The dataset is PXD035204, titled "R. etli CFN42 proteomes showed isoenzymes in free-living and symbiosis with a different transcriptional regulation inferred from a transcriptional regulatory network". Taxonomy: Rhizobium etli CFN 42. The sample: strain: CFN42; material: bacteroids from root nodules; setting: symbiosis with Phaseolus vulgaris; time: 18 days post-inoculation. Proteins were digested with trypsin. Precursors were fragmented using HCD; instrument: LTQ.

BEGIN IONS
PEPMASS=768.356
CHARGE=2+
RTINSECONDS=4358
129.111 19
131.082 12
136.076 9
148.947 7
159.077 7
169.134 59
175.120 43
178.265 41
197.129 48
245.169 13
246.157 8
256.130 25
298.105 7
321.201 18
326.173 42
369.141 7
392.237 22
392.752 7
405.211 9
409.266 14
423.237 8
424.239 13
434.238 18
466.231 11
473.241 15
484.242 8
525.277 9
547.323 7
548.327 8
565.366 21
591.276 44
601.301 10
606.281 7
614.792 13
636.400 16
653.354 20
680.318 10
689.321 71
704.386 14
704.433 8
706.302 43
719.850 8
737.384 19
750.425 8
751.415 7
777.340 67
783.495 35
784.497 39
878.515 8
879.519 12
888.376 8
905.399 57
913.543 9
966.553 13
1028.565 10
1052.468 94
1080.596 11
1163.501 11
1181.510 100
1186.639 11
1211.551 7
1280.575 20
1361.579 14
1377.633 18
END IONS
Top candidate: SAPVEFQADGETER, probability 0.99
Formula: C64H98N18O26 | Protein match: histidine kinase (phoR, Q2KCV9) | Taxon: Rhizobium etli
Matched peaks: y1 (175.120) | y3 (405.211) | y5 (591.276) | y6 (706.302) | y7 (777.340) | y8 (905.399) | y9 (1052.468) | y10 (1181.510) | y11 (1280.575) | y12 (1377.633) | y12 2+ (689.321) | b2 (159.077) | b3 (256.130) | b5 (484.242) | b13 (1361.579) | y8-NH3 (888.376) | y10-H2O (1163.501) | y12-H2O 2+ (680.318) | b5-H2O (466.231) | a2 (131.082) | int. PV-CO (169.134) | int. PV (197.129) | int. PVE (326.173) | int. PVEF (473.241) | int. PVEFQ (601.301)